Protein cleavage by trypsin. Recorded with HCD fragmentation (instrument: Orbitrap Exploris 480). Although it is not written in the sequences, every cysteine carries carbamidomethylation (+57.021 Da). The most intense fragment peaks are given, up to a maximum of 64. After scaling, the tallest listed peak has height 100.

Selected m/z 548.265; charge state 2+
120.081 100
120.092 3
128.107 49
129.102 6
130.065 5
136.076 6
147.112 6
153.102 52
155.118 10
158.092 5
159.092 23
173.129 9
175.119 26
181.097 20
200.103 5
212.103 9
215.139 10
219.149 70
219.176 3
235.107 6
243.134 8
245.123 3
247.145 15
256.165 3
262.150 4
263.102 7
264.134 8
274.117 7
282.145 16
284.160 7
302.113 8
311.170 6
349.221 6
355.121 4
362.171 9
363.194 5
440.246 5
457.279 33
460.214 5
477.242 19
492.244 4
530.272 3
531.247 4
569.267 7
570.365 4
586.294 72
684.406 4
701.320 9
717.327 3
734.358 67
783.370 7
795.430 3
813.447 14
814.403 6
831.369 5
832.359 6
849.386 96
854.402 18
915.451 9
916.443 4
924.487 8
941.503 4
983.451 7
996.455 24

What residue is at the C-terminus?
The residue is arginine (R).

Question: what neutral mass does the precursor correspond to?
1094.515 Da, i.e. (m/z − 1.00728) × 2.

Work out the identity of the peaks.
175.119 [y1 +R], 262.150 [y2 +S], 477.242 [y4 +NT], 734.358 [y6 +WA], 849.386 [y7 +D], 996.455 [y8 +F], 247.145 [b2 +VF], 362.171 [b3 +D], 158.092 [y1-17], 245.123 [y2-17], 460.214 [y4-17], 530.272 [y5-18], 531.247 [y5-17], 717.327 [y6-17], 831.369 [y7-18], 832.359 [y7-17], 219.149 [a2], 235.107 [int(FD-28)], 263.102 [int(FD)], 274.117 [int(DW-28)], 302.113 [int(DW)], 120.081 [imm(F)], 159.092 [imm(W)]

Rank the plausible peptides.
VFDWANTSR [near certain]

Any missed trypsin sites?
No.